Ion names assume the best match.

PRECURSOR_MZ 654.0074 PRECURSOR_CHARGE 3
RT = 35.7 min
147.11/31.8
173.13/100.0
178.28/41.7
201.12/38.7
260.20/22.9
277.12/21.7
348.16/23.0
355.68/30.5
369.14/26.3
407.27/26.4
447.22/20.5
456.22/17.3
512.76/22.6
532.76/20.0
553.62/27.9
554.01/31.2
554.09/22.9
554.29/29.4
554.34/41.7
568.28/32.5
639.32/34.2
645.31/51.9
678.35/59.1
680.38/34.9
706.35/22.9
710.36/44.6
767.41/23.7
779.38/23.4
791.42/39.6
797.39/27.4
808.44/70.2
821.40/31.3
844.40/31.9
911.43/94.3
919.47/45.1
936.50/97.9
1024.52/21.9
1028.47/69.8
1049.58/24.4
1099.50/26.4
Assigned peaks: y1 +K at 147.11, y2 +L at 260.20, y3 +F at 407.27, y5 +C(+57.02)L at 680.38, y6 +Q at 808.44, y7 +Q at 936.50, y8 +I at 1049.58, b5 at 568.28, b6 +A at 639.32, b7 +A at 710.36, b7^2 at 355.68, b8 +S at 797.39, b9 +N at 911.43, b9^2 at 456.22, b10 +I at 1024.52, b10^2 at 512.76, y7-NH3 at 919.47, b8-H2O at 779.38, b9-H2O^2 at 447.22
Peptide call: QRGPEAASNIQQC(+57.02)LFLK [98%]
Mods: carbamidomethylation on C13; Explained intensity: 48%; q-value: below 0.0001; Source protein: E3 ubiquitin-protein ligase TRIM32 (TRIM32, Q13049); Protein's organism: Homo sapiens; Measured neutral mass: 1959.000 Da

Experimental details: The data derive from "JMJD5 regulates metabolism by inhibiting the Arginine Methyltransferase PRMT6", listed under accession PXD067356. The study's record names Homo sapiens and Mus musculus. The sample: genotype: JMJD5 catalytically dead mutant. The enzyme used for digestion was trypsin. Mass spectrometer: Orbitrap Fusion Lumos. Fragmentation method: HCD.